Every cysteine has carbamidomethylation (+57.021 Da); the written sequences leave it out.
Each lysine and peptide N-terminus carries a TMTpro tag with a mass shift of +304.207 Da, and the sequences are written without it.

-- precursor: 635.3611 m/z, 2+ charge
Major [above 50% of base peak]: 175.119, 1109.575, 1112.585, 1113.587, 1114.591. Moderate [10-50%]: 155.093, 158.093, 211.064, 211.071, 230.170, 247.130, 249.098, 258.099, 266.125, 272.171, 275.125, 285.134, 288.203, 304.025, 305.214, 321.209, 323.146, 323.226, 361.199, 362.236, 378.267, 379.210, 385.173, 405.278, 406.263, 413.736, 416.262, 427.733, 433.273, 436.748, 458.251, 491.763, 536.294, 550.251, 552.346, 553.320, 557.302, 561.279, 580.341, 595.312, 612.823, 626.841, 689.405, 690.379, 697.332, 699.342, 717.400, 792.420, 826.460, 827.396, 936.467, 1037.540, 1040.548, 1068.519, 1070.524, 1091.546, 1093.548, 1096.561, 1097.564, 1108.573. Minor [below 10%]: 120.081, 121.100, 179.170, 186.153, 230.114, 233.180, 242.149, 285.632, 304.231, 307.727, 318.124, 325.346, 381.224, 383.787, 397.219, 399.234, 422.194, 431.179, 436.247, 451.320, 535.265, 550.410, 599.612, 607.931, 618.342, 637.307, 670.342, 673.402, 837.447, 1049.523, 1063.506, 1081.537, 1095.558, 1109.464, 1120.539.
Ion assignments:
y(1) 175.12
y(2) 288.20
y(3) 416.26
y(4) 553.32
y(5) 690.38
y(6) 837.45
b(1) 433.27
b(2) 580.34
b(3) 717.40
b(4)^2+ 427.73
b(5)^2+ 491.76
y(1)-NH3 158.09
y(3)-NH3 399.23
y(4)-NH3 536.29
a(1) 405.28
a(2) 552.35
a(3) 689.41
p-NH3^2+ 626.84
int(HQL) 379.21
int(FHH) 422.19
int(FHHQ) 550.25
immonium F 120.08
whole tag 305.21
ID: QFHHQLR
Confidence in the match: high
Chemical formula: C51[13C]7H89N17[15N]2O13; Matched intensity: 27%; Bond coverage: 6 of 6; Order not fixed by the main ion series: none

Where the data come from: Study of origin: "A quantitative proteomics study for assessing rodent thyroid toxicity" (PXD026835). The biological material was derived from Rattus norvegicus. Experimental condition: strain: Wistar (RjHan:WI), male; material: liver; fraction: 1. Cleaved with trypsin. Instrument: Q Exactive HF; fragmentation: HCD.